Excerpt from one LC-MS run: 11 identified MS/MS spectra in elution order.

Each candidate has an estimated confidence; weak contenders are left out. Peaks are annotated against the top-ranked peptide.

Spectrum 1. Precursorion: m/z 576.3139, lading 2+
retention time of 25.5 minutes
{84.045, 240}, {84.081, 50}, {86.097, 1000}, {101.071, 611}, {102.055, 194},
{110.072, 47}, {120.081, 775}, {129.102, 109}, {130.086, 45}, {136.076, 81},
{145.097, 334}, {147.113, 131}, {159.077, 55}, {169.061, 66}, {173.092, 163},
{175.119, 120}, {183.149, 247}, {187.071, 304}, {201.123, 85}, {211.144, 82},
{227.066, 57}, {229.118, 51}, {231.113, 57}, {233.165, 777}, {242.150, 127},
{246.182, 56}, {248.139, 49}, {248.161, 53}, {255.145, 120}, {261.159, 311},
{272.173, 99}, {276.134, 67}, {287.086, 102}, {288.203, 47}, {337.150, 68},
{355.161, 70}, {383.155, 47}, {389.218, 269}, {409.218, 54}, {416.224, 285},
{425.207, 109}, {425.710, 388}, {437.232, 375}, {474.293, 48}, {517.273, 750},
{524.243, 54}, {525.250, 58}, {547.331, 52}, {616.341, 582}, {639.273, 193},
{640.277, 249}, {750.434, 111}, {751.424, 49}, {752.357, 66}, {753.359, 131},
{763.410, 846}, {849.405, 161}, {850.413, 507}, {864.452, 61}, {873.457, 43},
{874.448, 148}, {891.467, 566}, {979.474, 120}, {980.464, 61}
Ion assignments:
86.097	immonium L/I
763.410	y7
233.165	a2
120.081	immonium F
517.273	y5
101.071	immonium Q
616.341	y6
891.467	y8
437.232	y8-H2O^2
261.159	b2
416.224	y4
389.218	b3
84.045	immonium Q-NH3
874.448	y8-NH3
242.150	internal LQ
175.119	y1
255.145	y2-NH3
272.173	y2
201.123	internal VT
276.134	internal QF
159.077	internal TG
248.139	internal QF-CO
873.457	y8-H2O
Best match: FLQFVTGSPR
Confidence in the match: almost certain, 99%

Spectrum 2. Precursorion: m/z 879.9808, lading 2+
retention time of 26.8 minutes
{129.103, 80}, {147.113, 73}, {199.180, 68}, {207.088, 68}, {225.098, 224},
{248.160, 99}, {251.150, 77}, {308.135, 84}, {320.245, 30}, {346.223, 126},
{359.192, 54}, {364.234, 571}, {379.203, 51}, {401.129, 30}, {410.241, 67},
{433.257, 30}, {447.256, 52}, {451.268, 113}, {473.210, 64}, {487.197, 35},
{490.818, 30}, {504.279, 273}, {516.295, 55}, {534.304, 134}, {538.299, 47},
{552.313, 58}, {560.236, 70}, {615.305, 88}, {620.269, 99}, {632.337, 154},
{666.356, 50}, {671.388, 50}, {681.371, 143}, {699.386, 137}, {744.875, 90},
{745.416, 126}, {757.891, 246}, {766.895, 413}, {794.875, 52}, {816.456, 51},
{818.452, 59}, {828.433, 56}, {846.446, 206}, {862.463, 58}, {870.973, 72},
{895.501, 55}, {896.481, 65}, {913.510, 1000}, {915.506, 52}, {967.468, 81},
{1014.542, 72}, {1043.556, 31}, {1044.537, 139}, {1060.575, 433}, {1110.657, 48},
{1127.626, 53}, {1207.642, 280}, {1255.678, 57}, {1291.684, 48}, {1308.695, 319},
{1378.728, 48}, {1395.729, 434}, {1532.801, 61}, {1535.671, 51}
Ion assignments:
913.510	y9
364.234	b3
1395.729	y13
1060.575	y10
766.895	y14^2
1308.695	y12
1207.642	y11
504.279	y5
757.891	y14-H2O^2
225.098	internal HS
846.446	b7
632.337	y6
681.371	b6-H2O
699.386	b6
534.304	b5-H2O
745.416	y7
346.223	b3-H2O
451.268	b4
248.160	y2
615.305	y6-NH3
129.103	y1-H2O
251.150	internal LH
147.113	y1
1014.542	b9
870.973	precursor-H2O^2
199.180	a2
207.088	internal HS-H2O
410.241	internal PALQ
896.481	y9-NH3
1532.801	y14
818.452	a7
552.313	b5
1255.678	b11
828.433	b7-H2O
895.501	y9-H2O
359.192	y3-NH3
1127.626	b10
447.256	y4
816.456	y8
671.388	a6
538.299	internal PALQGA
1043.556	y10-NH3
433.257	b4-H2O
Best match: LLHSTFFPALQGAQTK
Confidence in the match: almost certain, 99%

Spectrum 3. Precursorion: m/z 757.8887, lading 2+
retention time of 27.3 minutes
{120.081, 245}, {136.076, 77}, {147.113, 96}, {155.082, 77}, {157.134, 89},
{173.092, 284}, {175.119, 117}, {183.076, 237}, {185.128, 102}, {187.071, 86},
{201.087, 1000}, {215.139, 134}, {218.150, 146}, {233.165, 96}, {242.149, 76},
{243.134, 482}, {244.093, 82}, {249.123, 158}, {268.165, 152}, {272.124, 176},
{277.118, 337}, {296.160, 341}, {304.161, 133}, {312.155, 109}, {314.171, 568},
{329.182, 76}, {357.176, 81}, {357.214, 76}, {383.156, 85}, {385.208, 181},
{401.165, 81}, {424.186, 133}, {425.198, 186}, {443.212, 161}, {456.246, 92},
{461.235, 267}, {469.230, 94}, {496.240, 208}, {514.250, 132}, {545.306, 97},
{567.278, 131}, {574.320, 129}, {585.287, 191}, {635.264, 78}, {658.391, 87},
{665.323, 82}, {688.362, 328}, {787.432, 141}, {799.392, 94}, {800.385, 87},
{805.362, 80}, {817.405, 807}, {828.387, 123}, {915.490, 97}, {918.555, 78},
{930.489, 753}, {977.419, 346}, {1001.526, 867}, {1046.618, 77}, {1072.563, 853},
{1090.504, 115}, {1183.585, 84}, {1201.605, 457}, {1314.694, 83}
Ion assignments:
201.087	b2
1001.526	y9
1072.563	y10
817.405	y7
930.489	y8
314.171	b3
243.134	internal LE
1201.605	y11
296.160	b3-H2O
688.362	y6
173.092	a2
461.235	y4
183.076	b2-H2O
496.240	b5-H2O
585.287	b6
425.198	b4-H2O
385.208	internal ALEA
272.124	internal EAA
443.212	b4
218.150	y2
215.139	internal LE-CO
514.250	b5
567.278	b6-H2O
574.320	y5
185.128	internal AL
147.113	y1
799.392	y7-H2O
157.134	internal AL-CO
800.385	y7-NH3
1183.585	y11-H2O
1314.694	y12
244.093	internal EN
357.176	internal IEN
329.182	y3-H2O
Best match: EALEAAIENLNEAK
Confidence in the match: almost certain, 99%

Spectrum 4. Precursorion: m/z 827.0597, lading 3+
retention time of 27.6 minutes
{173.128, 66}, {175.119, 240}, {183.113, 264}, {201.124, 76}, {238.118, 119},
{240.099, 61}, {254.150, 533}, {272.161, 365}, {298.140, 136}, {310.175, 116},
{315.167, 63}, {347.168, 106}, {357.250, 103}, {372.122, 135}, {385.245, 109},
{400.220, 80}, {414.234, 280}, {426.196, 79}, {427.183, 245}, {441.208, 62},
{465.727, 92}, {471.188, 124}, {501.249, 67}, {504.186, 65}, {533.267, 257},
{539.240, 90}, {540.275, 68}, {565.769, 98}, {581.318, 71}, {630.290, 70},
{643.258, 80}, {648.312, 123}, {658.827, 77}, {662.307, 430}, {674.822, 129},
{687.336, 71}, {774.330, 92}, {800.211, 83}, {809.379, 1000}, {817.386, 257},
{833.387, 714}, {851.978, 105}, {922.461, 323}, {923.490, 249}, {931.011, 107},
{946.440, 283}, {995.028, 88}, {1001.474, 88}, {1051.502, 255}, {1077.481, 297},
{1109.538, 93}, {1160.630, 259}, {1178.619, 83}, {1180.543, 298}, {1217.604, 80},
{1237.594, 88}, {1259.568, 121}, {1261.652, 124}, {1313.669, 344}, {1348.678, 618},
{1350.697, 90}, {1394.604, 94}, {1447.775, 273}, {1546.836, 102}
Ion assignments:
809.379	y7
662.307	y6
922.461	y8
1180.543	y10
533.267	y5
1051.502	y9
427.183	internal PAEE
175.119	y1
298.140	internal PAE
674.822	y12^2
347.168	y3
426.196	internal QPAE
687.336	internal PAEEIF
Best match: (ac)-QKGHPDLQGQPAEEIFESVGDR
Confidence in the match: highly likely, 90%

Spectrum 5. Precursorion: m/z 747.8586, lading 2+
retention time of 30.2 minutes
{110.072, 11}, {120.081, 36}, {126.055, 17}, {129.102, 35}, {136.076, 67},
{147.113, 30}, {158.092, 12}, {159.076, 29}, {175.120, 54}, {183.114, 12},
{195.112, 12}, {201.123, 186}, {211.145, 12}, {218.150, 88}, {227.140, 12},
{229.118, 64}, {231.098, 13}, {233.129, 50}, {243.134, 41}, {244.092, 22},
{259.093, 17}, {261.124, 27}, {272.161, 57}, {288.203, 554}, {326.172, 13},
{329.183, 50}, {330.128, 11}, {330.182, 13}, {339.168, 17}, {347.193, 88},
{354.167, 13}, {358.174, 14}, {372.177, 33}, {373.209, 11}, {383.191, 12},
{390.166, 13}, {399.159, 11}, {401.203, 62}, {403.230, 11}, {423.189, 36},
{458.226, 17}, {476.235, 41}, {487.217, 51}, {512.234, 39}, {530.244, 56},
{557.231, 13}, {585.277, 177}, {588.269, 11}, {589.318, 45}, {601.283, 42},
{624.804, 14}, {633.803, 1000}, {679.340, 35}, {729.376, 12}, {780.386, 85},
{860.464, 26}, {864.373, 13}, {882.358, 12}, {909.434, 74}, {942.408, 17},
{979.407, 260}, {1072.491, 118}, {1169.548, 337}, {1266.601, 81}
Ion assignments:
633.803	y10^2
288.203	y2
1169.548	y9
201.123	a2
585.277	y9^2
1072.491	y8
780.386	y6
1266.601	y10
909.434	y7
136.076	immonium Y
229.118	b2
175.120	y1
487.217	internal PPYE
233.129	internal PY-CO
120.081	immonium F
679.340	y5
261.124	internal PY
358.174	internal PPY
624.804	y10-H2O^2
326.172	b3
231.098	internal ET
390.166	internal PYE
158.092	y1-NH3
195.112	internal PP
211.145	internal LP
588.269	internal PPYET
403.230	y3
Best match: DLPPYETFEDLR
Confidence in the match: almost certain, 99%

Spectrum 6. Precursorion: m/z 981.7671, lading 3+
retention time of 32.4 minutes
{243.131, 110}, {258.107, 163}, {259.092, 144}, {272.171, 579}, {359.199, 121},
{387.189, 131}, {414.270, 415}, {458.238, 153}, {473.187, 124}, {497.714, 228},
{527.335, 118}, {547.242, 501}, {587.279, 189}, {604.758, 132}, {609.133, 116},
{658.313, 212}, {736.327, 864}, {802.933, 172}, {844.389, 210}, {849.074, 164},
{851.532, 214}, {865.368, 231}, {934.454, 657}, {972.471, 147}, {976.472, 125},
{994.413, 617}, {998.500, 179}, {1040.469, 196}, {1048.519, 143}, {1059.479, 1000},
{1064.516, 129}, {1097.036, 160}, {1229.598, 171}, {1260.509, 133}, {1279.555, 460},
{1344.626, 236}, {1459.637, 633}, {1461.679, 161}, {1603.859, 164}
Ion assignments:
1059.479	y9
272.171	y2
658.313	y6
844.389	y7
587.279	y5
1229.598	y11
258.107	internal AEG
458.238	y4
972.471	y8
473.187	internal EEVD
Best match: (carb)-M(ox)YENFVEEVDAVDNGISQWAEGEPR
Confidence in the match: highly likely, 90%

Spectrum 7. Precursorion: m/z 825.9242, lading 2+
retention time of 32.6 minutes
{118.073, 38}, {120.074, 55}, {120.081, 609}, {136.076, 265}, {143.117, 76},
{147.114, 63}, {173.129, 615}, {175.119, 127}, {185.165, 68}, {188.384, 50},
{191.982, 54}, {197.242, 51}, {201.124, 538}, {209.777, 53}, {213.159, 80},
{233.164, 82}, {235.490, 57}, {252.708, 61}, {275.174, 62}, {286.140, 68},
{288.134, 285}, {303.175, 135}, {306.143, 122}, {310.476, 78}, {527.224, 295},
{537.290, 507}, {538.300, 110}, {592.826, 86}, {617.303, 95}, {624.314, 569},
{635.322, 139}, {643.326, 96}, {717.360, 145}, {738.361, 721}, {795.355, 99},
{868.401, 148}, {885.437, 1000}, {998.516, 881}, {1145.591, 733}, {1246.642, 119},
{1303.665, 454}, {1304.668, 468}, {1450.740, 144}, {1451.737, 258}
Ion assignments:
885.437	y7
998.516	y8
1145.591	y9
738.361	y6
173.129	a2
120.081	immonium F
624.314	y5
201.124	b2
537.290	y4
1304.668	y11 isotope
1303.665	y11
288.134	internal FGT-H2O
868.401	y7-NH3
717.360	y12-NH3^2
1450.740	y12
635.322	b6-H2O
303.175	y2
175.119	y1
306.143	internal FGT
1246.642	y10
643.326	y11-H2O^2
Best match: SLFGTFLFNSPHQR
Confidence in the match: almost certain, 99%

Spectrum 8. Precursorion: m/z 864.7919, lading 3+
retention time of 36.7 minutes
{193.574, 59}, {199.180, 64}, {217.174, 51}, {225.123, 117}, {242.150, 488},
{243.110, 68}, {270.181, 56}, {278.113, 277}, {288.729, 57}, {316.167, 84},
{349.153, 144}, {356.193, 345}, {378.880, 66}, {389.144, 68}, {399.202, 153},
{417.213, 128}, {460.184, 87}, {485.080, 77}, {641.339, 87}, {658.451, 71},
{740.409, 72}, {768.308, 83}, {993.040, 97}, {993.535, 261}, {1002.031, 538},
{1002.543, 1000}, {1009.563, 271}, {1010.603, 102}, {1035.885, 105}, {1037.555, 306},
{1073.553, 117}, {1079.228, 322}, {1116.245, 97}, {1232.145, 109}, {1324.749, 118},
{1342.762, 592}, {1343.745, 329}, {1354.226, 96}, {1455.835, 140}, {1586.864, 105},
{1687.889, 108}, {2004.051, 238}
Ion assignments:
1342.762	y11
1002.031	y17^2
242.150	b2
356.193	b3
1037.555	y18^2
278.113	internal NY
1009.563	y8
993.535	y17-NH3^2
1455.835	y12
417.213	internal PAFT
1324.749	y11-H2O
225.123	b2-NH3
1687.889	y14
1586.864	y13
993.040	y17-H2O^2
243.110	internal QN
Best match: IQNYAPAFTMLGYLNEHLQLKK
Confidence in the match: highly likely, 90%

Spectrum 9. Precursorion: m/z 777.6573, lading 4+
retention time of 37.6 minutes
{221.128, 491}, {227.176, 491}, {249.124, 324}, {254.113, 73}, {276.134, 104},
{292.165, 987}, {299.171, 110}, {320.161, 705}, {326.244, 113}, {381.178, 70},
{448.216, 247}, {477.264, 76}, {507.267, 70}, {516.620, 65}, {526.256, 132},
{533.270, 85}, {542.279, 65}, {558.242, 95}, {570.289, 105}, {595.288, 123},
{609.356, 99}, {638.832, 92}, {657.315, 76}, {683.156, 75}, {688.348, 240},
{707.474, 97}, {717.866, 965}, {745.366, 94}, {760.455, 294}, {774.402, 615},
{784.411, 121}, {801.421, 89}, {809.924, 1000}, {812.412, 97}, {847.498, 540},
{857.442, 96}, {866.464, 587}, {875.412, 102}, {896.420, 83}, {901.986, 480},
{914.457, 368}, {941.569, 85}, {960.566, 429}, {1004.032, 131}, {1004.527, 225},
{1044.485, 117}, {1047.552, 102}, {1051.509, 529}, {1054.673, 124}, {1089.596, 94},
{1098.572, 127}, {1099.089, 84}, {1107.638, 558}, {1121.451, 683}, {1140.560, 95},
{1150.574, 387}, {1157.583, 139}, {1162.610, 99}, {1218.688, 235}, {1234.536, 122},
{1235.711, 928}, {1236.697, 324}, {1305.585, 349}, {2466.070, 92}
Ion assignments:
809.924	y16^2
717.866	y14^2
774.402	y15^2
866.464	y17^2
1051.509	y10
227.176	b2
901.986	y18^2
1150.574	y11
914.457	y9
1004.527	y20^2 isotope
1157.583	b11
526.256	y10^2
1004.032	y20^2
784.411	b7
326.244	b3
276.134	internal GFA
1047.552	y21^2
857.442	y8
558.242	y5
1140.560	b11-NH3
801.421	y16-NH3^2
657.315	y6
Best match: LLVENSQQTSGFALALGNIVHGLSVC(cam)GHGK isolated at M+1
Confidence in the match: highly likely, 90%

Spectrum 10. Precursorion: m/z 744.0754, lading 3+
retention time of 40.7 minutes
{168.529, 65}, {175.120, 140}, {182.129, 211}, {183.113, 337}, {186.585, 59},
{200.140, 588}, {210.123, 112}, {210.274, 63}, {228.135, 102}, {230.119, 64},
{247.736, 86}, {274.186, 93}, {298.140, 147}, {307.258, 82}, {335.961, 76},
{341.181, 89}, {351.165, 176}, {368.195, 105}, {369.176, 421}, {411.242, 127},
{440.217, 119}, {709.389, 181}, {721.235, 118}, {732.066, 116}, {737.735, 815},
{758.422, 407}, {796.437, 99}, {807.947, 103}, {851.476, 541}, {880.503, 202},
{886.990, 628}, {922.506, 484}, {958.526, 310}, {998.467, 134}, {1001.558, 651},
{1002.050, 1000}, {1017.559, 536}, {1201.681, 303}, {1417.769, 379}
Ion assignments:
737.735	precursor-H2O^3
1001.558	y19^2
886.990	y16^2
200.140	a2
851.476	y15^2
1017.559	y8
922.506	y17^2
369.176	b4-NH3
758.422	y13^2
1201.681	y10
880.503	y7
298.140	b3-NH3
175.120	y1
411.242	y3
440.217	b5-NH3
210.123	b2-H2O
368.195	b4-H2O
807.947	y14^2
228.135	b2
274.186	y2
Best match: QVSAAASVVSQALHDLLQHVR isolated at M+1
Confidence in the match: highly likely, 90%

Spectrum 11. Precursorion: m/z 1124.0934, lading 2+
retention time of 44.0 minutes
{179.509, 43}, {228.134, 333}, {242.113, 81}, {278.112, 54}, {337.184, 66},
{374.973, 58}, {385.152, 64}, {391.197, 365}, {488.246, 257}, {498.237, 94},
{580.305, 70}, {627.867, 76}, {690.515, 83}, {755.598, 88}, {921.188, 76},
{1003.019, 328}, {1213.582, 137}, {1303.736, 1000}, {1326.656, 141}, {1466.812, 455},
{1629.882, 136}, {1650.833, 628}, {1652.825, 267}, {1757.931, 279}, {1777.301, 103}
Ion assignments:
1303.736	y11
1466.812	y12
391.197	b3
228.134	b2
1757.931	y14
488.246	y4
1629.882	y13
278.112	internal NY
Best match: LNYVQYYPIVVFFIPESR
Confidence in the match: highly likely, 90%

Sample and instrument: Organism(s): Homo sapiens. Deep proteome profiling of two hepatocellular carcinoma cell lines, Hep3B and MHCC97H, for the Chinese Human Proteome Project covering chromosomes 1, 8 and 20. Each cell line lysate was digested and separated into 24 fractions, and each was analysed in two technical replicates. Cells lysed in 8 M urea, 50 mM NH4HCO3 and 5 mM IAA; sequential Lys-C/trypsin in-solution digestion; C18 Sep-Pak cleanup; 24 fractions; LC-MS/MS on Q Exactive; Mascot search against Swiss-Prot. Experimental condition: run type: fraction series; strain: Hep3B; material: cells; health: hepatocellular carcinoma; method: Q Exactive, data-dependent LC-MS/MS; fraction: fraction 22. Ion dissociation was performed by HCD.